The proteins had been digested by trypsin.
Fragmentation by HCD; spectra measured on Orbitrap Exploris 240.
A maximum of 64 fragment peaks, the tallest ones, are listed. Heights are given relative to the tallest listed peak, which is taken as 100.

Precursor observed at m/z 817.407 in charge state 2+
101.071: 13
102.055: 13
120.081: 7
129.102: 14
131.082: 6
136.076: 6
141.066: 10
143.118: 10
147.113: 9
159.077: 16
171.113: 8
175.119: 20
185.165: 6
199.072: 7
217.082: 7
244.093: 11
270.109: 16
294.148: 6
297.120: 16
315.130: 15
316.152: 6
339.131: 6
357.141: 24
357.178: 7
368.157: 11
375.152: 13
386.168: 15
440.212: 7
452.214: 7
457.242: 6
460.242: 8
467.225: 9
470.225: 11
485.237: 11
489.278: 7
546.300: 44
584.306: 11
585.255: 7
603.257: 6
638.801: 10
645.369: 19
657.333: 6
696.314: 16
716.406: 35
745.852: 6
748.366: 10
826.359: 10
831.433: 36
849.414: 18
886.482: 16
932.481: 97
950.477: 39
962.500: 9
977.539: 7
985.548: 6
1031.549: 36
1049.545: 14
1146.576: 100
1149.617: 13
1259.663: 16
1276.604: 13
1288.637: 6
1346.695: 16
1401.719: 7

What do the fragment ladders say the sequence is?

The precursor's neutral mass is 1632.799 Da, given m/z 817.407 and charge 2+.

y ladder from the C-terminus, baseline water + proton = 19.018:
y1 175.119: +156.101 = R
y(n) 489.278: +314.159 = a mass that would fit K + W
y(n) 546.300: +57.022 = G
y(n) 645.369: +99.069 = V
y(n) 716.406: +71.037 = A
y(n) 831.433: +115.027 = D
y(n) 932.481: +101.048 = T
y(n) 1031.549: +99.068 = V
y(n) 1146.576: +115.027 = D
y(n) 1259.663: +113.087 = L/I
y(n) 1346.695: +87.032 = S
What is left from the last y ion to MH+: 287.11 = a mass that would fit T + W

In the b series, reading runs from the N-terminus and begins at a proton (1.007):
b2 159.077: +158.070 = a mass that would fit A + S, or G + T
b4 375.152: +216.075 = a mass that would fit C + L/I, or D + T, or E + S
b6 603.257: +228.105 = a mass that would fit D + L/I, or E + V, or M + P, or N + N

Between the cleavages of b 159.077 and y 1346.695, by the precursor mass: 129.04 = E

That gives {158.070}ESLDVTDAVG{314.159}R; these steps do not settle the rest. I and L are not distinguished.

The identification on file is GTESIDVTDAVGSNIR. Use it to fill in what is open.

Gap 158.070 -> GT (158.069)
Gap 314.159 -> SNI (314.159)
The whole peptide comes to 1632.795 Da, against 1632.799 measured.

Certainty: 99%
Peaks accounted for:
* 1146.58 = y(11)+
* 932.48 = y(9)+
* 546.30 = y(5)+
* 1031.55 = y(10)+
* 831.43 = y(8)+
* 716.41 = y(7)+
* 357.14 = b(4)-H2O+
* 175.12 = y(1)+
* 645.37 = y(6)+
* 1346.70 = y(13)+
* 1259.66 = y(12)+
* 270.11 = b(3)-H2O+
* 159.08 = b(2)+
* 375.15 = b(4)+
* 102.06 = immonium E
* 470.23 = b(5)-H2O+
* 143.12 = int AV-CO
* 141.07 = b(2)-H2O+
* 171.11 = int AV
* 585.26 = b(6)-H2O+
* 217.08 = int ES
* 199.07 = int ES-H2O
* 489.28 = y(4)+
* 131.08 = a(2)+
* 316.15 = int SID
* 603.26 = b(6)+